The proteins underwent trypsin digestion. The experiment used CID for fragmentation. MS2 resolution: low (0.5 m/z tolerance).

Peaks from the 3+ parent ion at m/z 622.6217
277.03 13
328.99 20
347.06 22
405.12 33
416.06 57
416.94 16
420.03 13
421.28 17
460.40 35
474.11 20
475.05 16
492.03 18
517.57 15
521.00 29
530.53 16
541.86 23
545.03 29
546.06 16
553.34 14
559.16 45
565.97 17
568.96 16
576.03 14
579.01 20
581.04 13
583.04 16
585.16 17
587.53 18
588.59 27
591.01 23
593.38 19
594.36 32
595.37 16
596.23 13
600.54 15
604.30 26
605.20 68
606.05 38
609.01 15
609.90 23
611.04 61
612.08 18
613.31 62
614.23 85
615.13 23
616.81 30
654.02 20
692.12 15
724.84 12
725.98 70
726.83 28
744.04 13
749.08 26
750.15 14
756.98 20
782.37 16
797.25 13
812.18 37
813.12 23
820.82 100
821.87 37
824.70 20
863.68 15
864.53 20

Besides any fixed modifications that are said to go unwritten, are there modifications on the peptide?
Yes - carbamidomethylation on C7.

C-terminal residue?
Arginine (R).

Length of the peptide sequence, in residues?
16 residues.

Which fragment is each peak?
416.06 y(4), 545.03 y(5), 692.12 y(6), 749.08 y(7), 594.36 y(10)^2, 812.18 y(14)^2, 565.97 b(5), 420.03 b(7)^2, 559.16 b(9)^2, 587.53 b(10)^2, 725.98 b(12)^2, 416.94 y(4) isotope, 750.15 y(7) isotope

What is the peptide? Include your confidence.
* NKPEPIC(cam)YDGFEPSGR	near certain

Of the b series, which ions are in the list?
b5, b7, b9, b10 and b12.

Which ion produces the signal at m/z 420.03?
m/z 420.03: b(7)^2, the first 7 residues (NKPEPIC), charge 2+.

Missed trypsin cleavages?
No site was missed.

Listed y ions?
y4, y5, y6, y7, y10 and y14.